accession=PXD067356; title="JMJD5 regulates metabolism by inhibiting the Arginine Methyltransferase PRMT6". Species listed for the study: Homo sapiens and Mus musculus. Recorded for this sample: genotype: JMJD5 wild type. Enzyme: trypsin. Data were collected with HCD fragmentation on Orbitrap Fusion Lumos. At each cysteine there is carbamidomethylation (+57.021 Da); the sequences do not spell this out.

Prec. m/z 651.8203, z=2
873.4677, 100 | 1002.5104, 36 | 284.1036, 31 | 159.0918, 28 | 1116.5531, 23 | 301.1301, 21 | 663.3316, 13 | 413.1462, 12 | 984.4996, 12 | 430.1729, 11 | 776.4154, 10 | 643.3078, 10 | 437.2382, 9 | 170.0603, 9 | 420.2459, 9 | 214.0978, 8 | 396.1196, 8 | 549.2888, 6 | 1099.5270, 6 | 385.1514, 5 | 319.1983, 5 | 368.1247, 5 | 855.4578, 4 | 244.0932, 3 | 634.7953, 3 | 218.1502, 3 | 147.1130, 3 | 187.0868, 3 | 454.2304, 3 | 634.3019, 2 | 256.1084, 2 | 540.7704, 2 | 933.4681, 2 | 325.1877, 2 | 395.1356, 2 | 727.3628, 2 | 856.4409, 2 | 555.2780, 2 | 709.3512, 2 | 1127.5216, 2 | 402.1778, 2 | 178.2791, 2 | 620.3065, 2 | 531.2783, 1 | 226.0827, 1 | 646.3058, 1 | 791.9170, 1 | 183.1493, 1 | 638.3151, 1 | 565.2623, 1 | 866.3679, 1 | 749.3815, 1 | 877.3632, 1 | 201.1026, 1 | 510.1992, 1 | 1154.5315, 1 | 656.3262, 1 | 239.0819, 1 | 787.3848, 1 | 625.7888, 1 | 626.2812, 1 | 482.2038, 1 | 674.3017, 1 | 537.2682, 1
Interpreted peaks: 147.1130 (y1); 159.0918 (Imm-W); 218.1502 (y2); 226.0827 (internal NE-H2O); 244.0932 (internal NE); 284.1036 (b2-NH3); 301.1301 (b2); 319.1983 (y3); 325.1877 (internal PLN); 402.1778 (a3); 413.1462 (b3-NH3); 420.2459 (y4); 430.1729 (b3); 437.2382 (y8++); 454.2304 (internal NEPL); 510.1992 (b4-NH3); 531.2783 (y5-H2O); 549.2888 (y5); 555.2780 (internal PLNET); 643.3078 (prec-NH3++); 646.3058 (y6-NH3); 656.3262 (internal PLNETT); 663.3316 (y6); 776.4154 (y7); 855.4578 (y8-H2O); 856.4409 (y8-NH3); 866.3679 (b7-NH3); 873.4677 (y8); 984.4996 (y9-H2O); 1002.5104 (y9); 1099.5270 (y10-NH3); 1116.5531 (y10)
Candidate: WNEPLNETTAK (99%)
Modifications: none
Formula: C57H87N15O20
Precursor error: +0.7 ppm
Explained intensity: 83%
Cleavages seen: 10 of 10
From protein: Zinc finger MYM-type protein 1 (ZMYM1, Q5SVZ6)
Precursor neutral mass: 1301.626 Da